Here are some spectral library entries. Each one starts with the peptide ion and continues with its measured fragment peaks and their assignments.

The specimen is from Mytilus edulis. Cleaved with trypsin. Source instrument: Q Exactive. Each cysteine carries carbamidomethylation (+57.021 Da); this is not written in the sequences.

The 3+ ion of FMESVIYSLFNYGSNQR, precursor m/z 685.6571
158.095 / 0.05 <y1-NH3>
159.091 / 0.03
173.127 / 0.08 <int. SL-CO>
175.119 / 0.18 <y1>
185.164 / 0.03
187.107 / 0.04 <int. SV>
199.070 / 0.04
201.123 / 0.11 <int. SL>
203.117 / 0.41
233.091 / 0.13
233.163 / 0.03
250.118 / 0.05
251.122 / 0.31 <a2>
261.088 / 0.09 <int. ME>
262.117 / 0.05 <int. FN>
277.153 / 0.04 <int. IY>
279.116 / 0.17 <b2>
282.181 / 0.04 <int. SVI-H2O>
286.150 / 0.04 <y2-NH3>
298.138 / 0.12 <int. ESV-H2O>
300.191 / 0.03 <int. SVI>
303.176 / 0.05 <y2>
316.151 / 0.04 <int. ESV>
330.111 / 0.05
346.173 / 0.13
360.028 / 0.05
400.192 / 0.06 <y3-NH3>
408.155 / 0.09 <b3>
417.218 / 0.10 <y3>
429.180 / 0.04
429.241 / 0.04
477.179 / 0.11 <b4-H2O>
495.188 / 0.04 <b4>
504.254 / 0.20 <y4>
514.259 / 0.04
543.257 / 0.03 <y5-H2O>
544.248 / 0.05 <y5-NH3>
561.272 / 1.00 <y5>
566.261 / 0.09 <a5>
576.247 / 0.10 <b5-H2O>
594.250 / 0.04 <b5>
645.270 / 0.04
689.332 / 0.04 <b6-H2O>
707.339 / 0.09 <b6>
724.334 / 0.53 <y6>
734.320 / 0.05
758.344 / 0.04
776.376 / 0.04
821.349 / 0.21 <y7-NH3>
838.378 / 0.73 <y7>
849.349 / 0.05
939.432 / 0.03 <b8-H2O>
961.981 / 0.03
968.421 / 0.27 <y8-NH3>
985.444 / 0.52 <y8>
987.444 / 0.05
1081.503 / 0.04 <y9-NH3>
1098.530 / 0.13 <y9>
1168.541 / 0.11 <y10-NH3>
1171.690 / 0.03
1185.569 / 0.10 <y10>
1186.576 / 0.13 <y10 M+1>
1348.616 / 0.10 <y11>
1349.643 / 0.05
Conf.: 0.99

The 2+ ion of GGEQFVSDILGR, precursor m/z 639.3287
101.071 / 0.23 <imm. Q>
102.055 / 0.30 <imm. E>
110.071 / 0.35
115.050 / 0.27 <b2>
117.102 / 0.04
120.081 / 0.37 <imm. F>
129.065 / 0.09
129.102 / 0.22
130.050 / 0.08
130.086 / 0.12
131.081 / 0.04
136.075 / 0.22
141.065 / 0.08
147.112 / 0.09
158.092 / 0.04 <y1-NH3>
159.076 / 0.07 <int. GE-CO>
159.091 / 0.08
173.128 / 0.09
175.118 / 0.24 <y1>
181.096 / 0.04
183.112 / 0.06
183.148 / 0.04
187.071 / 0.13 <int. GE>
187.143 / 0.08
197.128 / 0.06
201.122 / 0.11 <int. DI-CO>
214.154 / 0.04
215.137 / 0.06
228.133 / 0.08
229.117 / 0.07 <int. DI>
232.140 / 0.16 <y2>
235.118 / 0.09
240.097 / 0.13
241.081 / 0.04
244.092 / 0.24 <b3>
248.138 / 0.04 <int. QF-CO>
251.150 / 0.04
258.104 / 0.13
261.119 / 0.14
269.124 / 0.04
276.133 / 0.04 <int. QF>
294.180 / 0.04
315.129 / 0.07 <int. GEQ>
328.197 / 0.08 <y3-NH3>
345.223 / 0.16 <y3>
372.151 / 0.08 <b4>
437.201 / 0.09
456.186 / 0.04
458.307 / 0.41 <y4>
474.199 / 0.04
491.232 / 0.04
508.777 / 0.08 <y9-H2O++>
519.219 / 0.07 <b5>
564.253 / 0.04
573.338 / 0.19 <y5>
660.365 / 1.00 <y6>
711.323 / 0.21
757.381 / 0.09
759.434 / 0.87 <y7>
824.402 / 0.09
906.502 / 0.78 <y8>
939.426 / 0.18
1017.530 / 0.13 <y9-NH3>
1034.552 / 0.09 <y9>
Conf.: 0.99

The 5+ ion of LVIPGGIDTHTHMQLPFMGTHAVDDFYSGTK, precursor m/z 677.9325
239.111 / 0.11
245.127 / 0.10
260.105 / 0.09
297.191 / 0.25
305.180 / 0.13 <y3>
326.242 / 0.11 <b3>
392.213 / 0.44 <y4>
440.212 / 0.28 <int. PGGID>
444.719 / 0.25
458.714 / 0.38
524.238 / 0.25
539.737 / 0.20
555.275 / 0.35 <y5>
588.266 / 0.74
620.284 / 0.28 <y11++>
630.812 / 0.21
636.798 / 0.11
644.806 / 0.56
645.306 / 0.61
666.291 / 0.12
671.297 / 0.21 <int. PFMGTH>
702.344 / 0.28 <y6>
710.339 / 0.11
761.350 / 0.26 <y20+++>
762.107 / 0.11
764.835 / 0.10 <y14++>
765.851 / 0.38
766.107 / 0.78
766.354 / 1.00
766.598 / 0.42
779.366 / 0.28
817.369 / 0.28 <y7>
832.384 / 0.11
838.375 / 0.26 <y15++>
866.412 / 0.25
886.895 / 0.76 <y16++>
911.918 / 0.09
913.072 / 0.10
913.427 / 0.26
916.419 / 0.11
932.403 / 0.48 <y8>
943.446 / 0.12 <y17++>
969.778 / 0.24
979.489 / 0.23
982.774 / 0.20
983.448 / 0.23
988.451 / 0.29 <y27+++>
1013.456 / 0.10 <y9-H2O>
1021.462 / 0.13
1031.463 / 0.82 <y9>
1071.432 / 0.18
1073.486 / 0.11
1102.503 / 0.77 <y10>
1141.504 / 0.10 <y20++>
1142.025 / 0.12
1191.556 / 0.12
1192.543 / 0.22
1239.554 / 0.32 <y11>
1288.606 / 0.11
1289.591 / 0.13
1397.635 / 0.29 <y13>
1772.771 / 0.13 <y16>
3211.299 / 0.11
3390.962 / 0.10
Conf.: 0.99

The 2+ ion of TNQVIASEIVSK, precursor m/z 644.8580
101.071 / 0.43 <imm. Q>
102.055 / 0.23 <imm. E>
110.071 / 0.30
120.081 / 0.27
129.066 / 0.19
129.102 / 1.00 <y1-H2O>
130.086 / 0.37 <y1-NH3>
133.043 / 0.37
136.076 / 0.27
139.086 / 0.08
147.113 / 0.55 <y1>
159.112 / 0.13
173.128 / 0.14
175.119 / 0.24
183.112 / 0.17
199.071 / 0.15 <b2-NH3>
199.107 / 0.19
200.139 / 0.19
213.068 / 0.19
215.138 / 0.15
216.097 / 0.32 <b2>
217.081 / 0.16
226.118 / 0.12
227.102 / 0.07
230.149 / 0.26
234.144 / 0.17 <y2>
241.064 / 0.26
243.109 / 0.07
244.165 / 0.18
253.092 / 0.17
258.089 / 0.15
294.147 / 0.31
310.113 / 0.14
327.128 / 0.14 <b3-NH3>
333.212 / 0.18 <y3>
344.156 / 0.37 <b3>
381.176 / 0.14
387.134 / 0.39
387.181 / 0.07
401.203 / 0.22 <int. IASE>
407.232 / 0.07
443.221 / 0.17 <b4>
500.269 / 0.14
522.257 / 0.15
604.258 / 0.08
621.318 / 0.19
662.367 / 0.20 <y6>
685.327 / 0.13
723.263 / 0.07
733.407 / 0.39 <y7>
752.359 / 0.13
811.367 / 0.07
839.396 / 0.32
846.493 / 0.55 <y8>
865.275 / 0.08
865.422 / 0.19
866.411 / 0.07
872.511 / 0.16
883.291 / 0.22
903.394 / 0.23
927.557 / 0.14 <y9-H2O>
945.560 / 0.23 <y9>
968.427 / 0.17
1035.519 / 0.07
Conf.: 0.99